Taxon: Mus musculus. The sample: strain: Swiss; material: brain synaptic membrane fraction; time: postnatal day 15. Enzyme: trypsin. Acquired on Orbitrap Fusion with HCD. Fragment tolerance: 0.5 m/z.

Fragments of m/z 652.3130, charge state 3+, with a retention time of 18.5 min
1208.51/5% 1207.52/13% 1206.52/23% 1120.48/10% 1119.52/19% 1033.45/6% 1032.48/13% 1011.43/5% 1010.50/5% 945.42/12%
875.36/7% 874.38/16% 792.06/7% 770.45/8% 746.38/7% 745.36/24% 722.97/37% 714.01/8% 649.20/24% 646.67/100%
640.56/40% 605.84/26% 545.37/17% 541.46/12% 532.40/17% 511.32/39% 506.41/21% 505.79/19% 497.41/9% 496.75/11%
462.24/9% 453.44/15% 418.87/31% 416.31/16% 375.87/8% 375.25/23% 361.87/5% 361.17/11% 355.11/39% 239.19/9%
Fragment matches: 416.31 [y4]; 545.37 [y5]; 745.36 [y7]; 874.38 [y8]; 945.42 [y9]; 1032.48 [y10]; 1119.52 [y11]; 1206.52 [y12]; 722.97 [y14++]; 511.32 [b5]; 375.25 [b7++]; 418.87 [b8++]; 462.24 [b9++]; 1010.50 [b10]; 505.79 [b10++]; 541.46 [b11++]; 361.17 [b11+++]; 605.84 [b12++]; 649.20 [b13++]; 770.45 [b15++]; 714.01 [y14-H2O++]; 453.44 [b9-H2O++]; 496.75 [b10-H2O++]; 532.40 [b11-H2O++]; 640.56 [b13-H2O++]; 646.67 [precursor-H2O+++]; 746.38 [y7 13C]; 875.36 [y8 13C]; 1033.45 [y10 13C]; 1120.48 [y11 13C]; 1207.52 [y12 13C]
Candidates, best first:
- RAPADTHSSSAESIEGSPR (very strong, 99%)
Molecular formula: C78H127N27O32
Monoisotopic mass: 1953.9140 Da
Mass error: +1.6 ppm
Explained intensity: 85%
Backbone bonds with an ion: 10 of 18
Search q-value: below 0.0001
Source protein: Arf-GAP with GTPase, ANK repeat and PH domain-containing protein 1 (Agap1, E9Q3K3)
Measured neutral mass: 1953.917 Da
Residues the ladder does not order: R1-D5, T6-H7, G16-R19